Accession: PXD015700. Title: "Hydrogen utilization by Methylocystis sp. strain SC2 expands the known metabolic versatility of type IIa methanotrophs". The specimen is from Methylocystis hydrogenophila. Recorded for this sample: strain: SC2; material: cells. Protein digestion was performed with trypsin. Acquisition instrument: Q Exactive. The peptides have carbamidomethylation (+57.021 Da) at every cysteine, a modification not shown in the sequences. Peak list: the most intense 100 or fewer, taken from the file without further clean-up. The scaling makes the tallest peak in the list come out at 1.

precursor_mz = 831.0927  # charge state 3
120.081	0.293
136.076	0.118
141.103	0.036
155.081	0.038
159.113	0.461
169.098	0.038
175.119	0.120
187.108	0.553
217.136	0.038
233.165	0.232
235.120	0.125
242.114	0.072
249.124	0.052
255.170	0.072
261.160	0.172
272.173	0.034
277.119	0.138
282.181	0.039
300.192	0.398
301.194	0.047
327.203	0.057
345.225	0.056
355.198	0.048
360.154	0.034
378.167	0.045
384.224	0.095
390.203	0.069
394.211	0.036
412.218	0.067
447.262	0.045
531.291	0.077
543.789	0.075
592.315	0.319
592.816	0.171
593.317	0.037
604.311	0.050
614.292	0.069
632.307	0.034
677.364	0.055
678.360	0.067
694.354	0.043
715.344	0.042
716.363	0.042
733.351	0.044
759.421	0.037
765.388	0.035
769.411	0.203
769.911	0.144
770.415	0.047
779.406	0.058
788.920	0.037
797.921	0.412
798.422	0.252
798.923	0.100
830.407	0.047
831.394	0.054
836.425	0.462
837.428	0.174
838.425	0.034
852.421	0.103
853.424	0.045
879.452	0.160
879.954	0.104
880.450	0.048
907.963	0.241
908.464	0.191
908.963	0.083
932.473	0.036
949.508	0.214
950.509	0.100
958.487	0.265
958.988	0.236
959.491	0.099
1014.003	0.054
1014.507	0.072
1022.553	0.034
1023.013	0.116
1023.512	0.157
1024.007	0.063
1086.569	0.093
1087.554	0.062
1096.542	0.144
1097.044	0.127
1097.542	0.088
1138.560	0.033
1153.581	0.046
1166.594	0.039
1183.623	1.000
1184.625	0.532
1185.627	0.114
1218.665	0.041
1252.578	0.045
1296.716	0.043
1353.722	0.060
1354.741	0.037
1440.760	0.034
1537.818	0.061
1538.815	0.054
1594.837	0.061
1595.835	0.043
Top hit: SVLFETGYGPSGLPHIGTFGEVAR (prob. 0.99)
Mods: none; Precursor error: +0.8 ppm; Intensity explained: 89%; Bond coverage: 20 of 23; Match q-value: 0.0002; Precursor neutral mass: 2490.256 Da
Marked peaks:
y11 1183.623
b2 187.108
y11 isotope 1184.625
y8 836.425
a2 159.113
y16++ 797.921
b3 300.192
y11++ 592.315
immonium F 120.081
y19++ 958.487
y16++ isotope 798.422
y18++ 907.963
y19++ isotope 958.988
internal LF-CO 233.165
y9 949.508
y15++ 769.411
y18++ isotope 908.464
y8 isotope 837.428
internal LF 261.160
y11++ isotope 592.816
y17++ 879.452
y20++ isotope 1023.512
y21++ 1096.542
y15++ isotope 769.911
internal FE 277.119
y21++ isotope 1097.044
internal PH 235.120
y1 175.119
immonium Y 136.076
y20++ 1023.013
y11 2nd isotope 1185.627
y17++ isotope 879.954
y9 isotope 950.509
y16++ 2nd isotope 798.923
y19++ 2nd isotope 959.491
y10 1086.569
y21++ 2nd isotope 1097.542
y18++ 2nd isotope 908.963
y5 531.291
y10++ 543.789
y20-H2O++ isotope 1014.507
internal GPS 242.114
y7++ 390.203
y6 678.360
y20++ 2nd isotope 1024.007
y15 1537.818
y16 1594.837
y13 1353.722
y7 779.406
y3 345.225
y13++ 677.364
y15 isotope 1538.815
y20-H2O++ 1014.003
internal TF 249.124
y17++ 2nd isotope 880.450
internal PSGL 355.198
y15++ 2nd isotope 770.415
b3 isotope 301.194
b4 447.262
internal FET 378.167
y12 1296.716
y16 isotope 1595.835
b7-H2O 716.363
y11-NH3 1166.594
b3-H2O 282.181
b2-H2O 169.098
internal GP 155.081
y16-H2O++ 788.920
y11++ 2nd isotope 593.317
internal FET-H2O 360.154
y14 1440.760
y8 2nd isotope 838.425